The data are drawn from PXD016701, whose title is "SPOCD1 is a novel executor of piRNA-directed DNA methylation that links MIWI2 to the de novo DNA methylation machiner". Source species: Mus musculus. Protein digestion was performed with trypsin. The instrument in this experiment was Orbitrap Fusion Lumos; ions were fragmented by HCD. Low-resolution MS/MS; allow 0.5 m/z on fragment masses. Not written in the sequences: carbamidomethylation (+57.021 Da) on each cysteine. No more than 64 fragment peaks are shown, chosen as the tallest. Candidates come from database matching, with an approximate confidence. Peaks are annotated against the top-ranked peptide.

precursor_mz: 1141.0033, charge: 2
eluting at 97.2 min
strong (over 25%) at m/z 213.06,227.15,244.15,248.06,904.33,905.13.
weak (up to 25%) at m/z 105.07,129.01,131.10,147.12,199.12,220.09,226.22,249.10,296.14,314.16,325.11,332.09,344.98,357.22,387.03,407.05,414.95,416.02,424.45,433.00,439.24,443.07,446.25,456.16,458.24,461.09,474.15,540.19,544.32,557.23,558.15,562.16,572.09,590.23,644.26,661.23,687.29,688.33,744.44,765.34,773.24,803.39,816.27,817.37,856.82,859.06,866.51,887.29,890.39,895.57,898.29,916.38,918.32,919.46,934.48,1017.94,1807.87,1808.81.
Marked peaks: y1-H2O at 129.01 | y1 at 147.12 | a2 at 220.09 | y2-H2O at 226.22 | y2-NH3 at 227.15 | y2 at 244.15 | b2 at 248.06 | b3 at 344.98 | y3 at 357.22 | a4 at 446.25 | b4-H2O at 456.16 | y4 at 458.24 | b4 at 474.15 | y5 at 557.23 | y7 at 803.39 | y16-H2O(2+) at 895.57 | y16(2+) at 904.33 | b8-H2O at 916.38 | y8 at 918.32 | b8 at 934.48 | y18(2+) at 1017.94 | y16 at 1807.87 | y16+i at 1808.81
Possible peptides:
1. SCPEPDTFEATQDDMVTLPK	99%
Theoretical neutral mass: 2279.9926 Da
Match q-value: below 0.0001
Residues the ladder does not order: S1-C2, P5-F8, E9-Q12, D14-M15